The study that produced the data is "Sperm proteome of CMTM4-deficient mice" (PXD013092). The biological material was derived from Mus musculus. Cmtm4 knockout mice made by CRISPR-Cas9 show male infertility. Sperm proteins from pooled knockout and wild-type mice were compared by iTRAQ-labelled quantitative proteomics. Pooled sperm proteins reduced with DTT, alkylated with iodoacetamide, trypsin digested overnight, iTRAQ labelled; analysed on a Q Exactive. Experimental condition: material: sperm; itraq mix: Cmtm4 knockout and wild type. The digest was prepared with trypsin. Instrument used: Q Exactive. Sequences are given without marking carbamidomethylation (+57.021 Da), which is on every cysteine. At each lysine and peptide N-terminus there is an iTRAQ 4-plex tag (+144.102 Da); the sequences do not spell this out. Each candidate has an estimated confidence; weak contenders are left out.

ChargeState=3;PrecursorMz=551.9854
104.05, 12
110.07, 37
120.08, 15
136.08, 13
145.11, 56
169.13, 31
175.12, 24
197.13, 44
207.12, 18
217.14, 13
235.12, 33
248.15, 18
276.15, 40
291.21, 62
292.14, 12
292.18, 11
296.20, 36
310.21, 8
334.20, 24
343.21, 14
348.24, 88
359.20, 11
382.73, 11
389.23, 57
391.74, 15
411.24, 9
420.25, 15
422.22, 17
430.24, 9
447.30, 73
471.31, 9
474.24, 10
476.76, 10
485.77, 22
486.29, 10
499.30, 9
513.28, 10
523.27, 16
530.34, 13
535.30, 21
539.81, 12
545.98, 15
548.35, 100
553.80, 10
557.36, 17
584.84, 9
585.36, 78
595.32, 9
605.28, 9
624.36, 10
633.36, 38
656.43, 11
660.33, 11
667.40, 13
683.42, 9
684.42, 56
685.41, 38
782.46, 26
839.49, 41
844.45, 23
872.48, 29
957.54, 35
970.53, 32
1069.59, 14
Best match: MLPVVMGPHTVGK (confidence 99%)
Modified residues: only the fixed ones | Formula: C69[13C]6H128N18[15N]2O17S2 | Precursor error: -0.4 ppm | Share of listed intensity explained: 83% | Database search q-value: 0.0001 | Organism: Mus musculus | Specificity: one end was not made by the enzyme | Residues the ladder does not order: none
What each peak is:
104.05, 12 (imm. M)
110.07, 37 (imm. H)
120.08, 15 (n/a)
136.08, 13 (n/a)
145.11, 56 (cleaved tag)
169.13, 31 (int. PV-CO)
175.12, 24 (n/a)
197.13, 44 (int. PV)
207.12, 18 (int. PH-CO)
217.14, 13 (n/a)
235.12, 33 (int. PH)
248.15, 18 (a1)
276.15, 40 (b1)
291.21, 62 (y1)
292.14, 12 (int. GPH)
292.18, 11 (n/a)
296.20, 36 (int. PVV)
310.21, 8 (int. LPV)
334.20, 24 (y5-H2O 2+)
343.21, 14 (y5 2+)
348.24, 88 (y2)
359.20, 11 (n/a)
382.73, 11 (y6-H2O 2+)
389.23, 57 (b2)
391.74, 15 (y6 2+)
411.24, 9 (y7-H2O 2+)
420.25, 15 (y7 2+)
422.22, 17 (n/a)
430.24, 9 (n/a)
447.30, 73 (y3)
471.31, 9 (n/a)
474.24, 10 (n/a)
476.76, 10 (y8-H2O 2+)
485.77, 22 (y8 2+)
486.29, 10 (b3)
499.30, 9 (n/a)
513.28, 10 (n/a)
523.27, 16 (n/a)
530.34, 13 (y4-H2O)
535.30, 21 (y9 2+)
539.81, 12 (n/a)
545.98, 15 (parent-H2O 3+)
548.35, 100 (y4)
553.80, 10 (b9 2+)
557.36, 17 (a4)
584.84, 9 (y10 2+)
585.36, 78 (b4)
595.32, 9 (b10-H2O 2+)
605.28, 9 (n/a)
624.36, 10 (y11-H2O 2+)
633.36, 38 (y11 2+)
656.43, 11 (a5)
660.33, 11 (n/a)
667.40, 13 (y5-H2O)
683.42, 9 (n/a)
684.42, 56 (b5)
685.41, 38 (y5)
782.46, 26 (y6)
839.49, 41 (y7)
844.45, 23 (n/a)
872.48, 29 (b7)
957.54, 35 (n/a)
970.53, 32 (y8)
1069.59, 14 (y9)